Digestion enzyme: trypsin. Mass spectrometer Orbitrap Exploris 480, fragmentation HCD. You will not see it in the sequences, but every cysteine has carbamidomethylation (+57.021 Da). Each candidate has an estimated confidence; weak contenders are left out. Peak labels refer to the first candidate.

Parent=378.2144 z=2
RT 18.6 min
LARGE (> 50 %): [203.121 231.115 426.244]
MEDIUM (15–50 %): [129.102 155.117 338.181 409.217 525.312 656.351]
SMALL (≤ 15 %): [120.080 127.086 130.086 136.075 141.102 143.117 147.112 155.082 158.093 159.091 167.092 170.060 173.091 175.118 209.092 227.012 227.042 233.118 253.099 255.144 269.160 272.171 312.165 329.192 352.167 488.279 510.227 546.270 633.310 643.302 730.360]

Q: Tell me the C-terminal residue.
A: Arginine (R).

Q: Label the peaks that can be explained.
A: 426.244 y4+; 203.121 a2+; 231.115 b2+; 525.312 y5+; 409.217 y4-NH3+; 656.351 y6+; 175.118 y1+; 329.192 y3+; 272.171 y2+; 255.144 y2-NH3+; 155.082 internal PG; 312.165 y3-NH3+; 158.093 y1-NH3+; 127.086 internal PG-CO

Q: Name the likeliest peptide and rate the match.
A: VMVPGPR, 0.99

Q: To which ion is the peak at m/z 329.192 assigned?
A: At m/z 329.192 the ion is y3+, which denotes the last 3 residues (GPR), charge 1+.

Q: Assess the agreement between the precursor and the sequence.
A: The m/z calculates to 378.2153, so the error is -2.3 ppm.

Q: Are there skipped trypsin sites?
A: None.

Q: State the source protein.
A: Epiplakin (EPPK1, P58107), residues 1194 to 1200.